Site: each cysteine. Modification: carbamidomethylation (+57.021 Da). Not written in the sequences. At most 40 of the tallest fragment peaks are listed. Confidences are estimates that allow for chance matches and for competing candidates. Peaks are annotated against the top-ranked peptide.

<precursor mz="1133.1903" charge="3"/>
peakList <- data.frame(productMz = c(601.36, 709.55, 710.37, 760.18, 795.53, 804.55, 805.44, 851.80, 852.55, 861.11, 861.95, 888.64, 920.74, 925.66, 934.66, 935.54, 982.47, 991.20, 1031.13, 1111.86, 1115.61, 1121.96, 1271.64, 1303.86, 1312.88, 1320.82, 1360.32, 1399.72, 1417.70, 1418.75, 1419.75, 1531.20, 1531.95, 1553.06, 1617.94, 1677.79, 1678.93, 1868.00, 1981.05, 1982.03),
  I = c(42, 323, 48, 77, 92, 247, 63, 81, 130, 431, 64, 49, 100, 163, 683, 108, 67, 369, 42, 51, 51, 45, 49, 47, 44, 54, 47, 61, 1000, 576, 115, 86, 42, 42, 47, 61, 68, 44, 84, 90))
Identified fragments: 709.55 is y12++, 795.53 is b13-H2O++, 804.55 is b13++, 851.80 is b14-H2O++, 861.11 is b14++, 888.64 is y7, 925.66 is b15-H2O++, 934.66 is b15++, 991.20 is b16++, 1115.61 is y9-NH3, 1320.82 is y11, 1399.72 is y12-H2O, 1417.70 is y12, 1418.75 is y12 13C, 1531.20 is y13, 1553.06 is b26-H2O++, 1677.79 is y14, 1678.93 is y14 13C, 1868.00 is b15, 1981.05 is b16, 1982.03 is b16 13C
Candidate peptides:
- EIGEFSEHHFYCAIFIPSTEDHAYQLEK (90%)
Molecular formula: C155H217N37O48S | Monoisotopic mass: 3396.5397 Da | Share of listed intensity explained: 79% | Bonds covered: 6 of 27 | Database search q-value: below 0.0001 | Precursor neutral mass: 3396.549 Da

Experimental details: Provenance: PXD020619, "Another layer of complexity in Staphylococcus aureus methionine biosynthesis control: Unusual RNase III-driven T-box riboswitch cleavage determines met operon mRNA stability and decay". The sample material stems from Staphylococcus aureus subsp. aureus str. Newman. Recorded for this sample: strain: Newman; material: cells; medium: chemically defined medium without methionine; treatment: methionine addition after methionine deprivation; dose: 10 mM methionine; time: 240 min after methionine addition; method: Orbitrap Elite, label-free. The enzyme used for digestion was trypsin. The peptide ions were fragmented by CID. Low-resolution MS/MS; allow 0.5 m/z on fragment masses.